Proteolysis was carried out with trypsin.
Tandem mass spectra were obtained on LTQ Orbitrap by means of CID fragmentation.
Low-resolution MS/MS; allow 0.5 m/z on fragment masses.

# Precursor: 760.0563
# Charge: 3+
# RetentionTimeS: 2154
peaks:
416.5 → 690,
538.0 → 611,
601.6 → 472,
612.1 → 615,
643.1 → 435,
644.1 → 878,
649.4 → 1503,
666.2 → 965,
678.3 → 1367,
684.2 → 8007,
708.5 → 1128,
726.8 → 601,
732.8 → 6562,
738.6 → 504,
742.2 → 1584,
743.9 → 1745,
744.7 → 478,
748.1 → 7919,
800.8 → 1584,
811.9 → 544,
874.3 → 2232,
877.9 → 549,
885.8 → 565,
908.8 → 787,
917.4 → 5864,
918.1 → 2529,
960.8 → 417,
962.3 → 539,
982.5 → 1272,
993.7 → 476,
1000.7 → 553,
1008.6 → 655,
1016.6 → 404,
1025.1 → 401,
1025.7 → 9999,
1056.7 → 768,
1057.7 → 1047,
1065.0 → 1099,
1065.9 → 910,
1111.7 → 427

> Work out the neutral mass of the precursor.
Take the m/z, subtract 1.00728, multiply what remains by 3, and you get 2277.147 Da.

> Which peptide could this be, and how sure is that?
EVSESM[+15.9949]LAEVLKDANELKEK
Assignment confidence: confident, 99%

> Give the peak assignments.
612.1 [y16(3+)]; 644.1 [y11(2+)]; 684.2 [y18(3+)]; 708.5 [y12(2+)]; 743.9 [y13(2+)]; 800.8 [y14(2+)]; 874.3 [y15(2+)]; 917.4 [y16(2+)]; 982.5 [y17(2+)]; 1016.6 [y18-H2O(2+)]; 1025.7 [y18(2+)]; 1056.7 [y9-H2O]

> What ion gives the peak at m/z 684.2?
Ion: y18(3+). m/z: 684.2. Corresponds to the last 18 residues (SESMLAEVLKDANELKEK), charge 3+.

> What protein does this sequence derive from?
Bifunctional protein FolD (folD, A0A1F2PEK7, Acetobacterium wieringae), residues 10 to 29.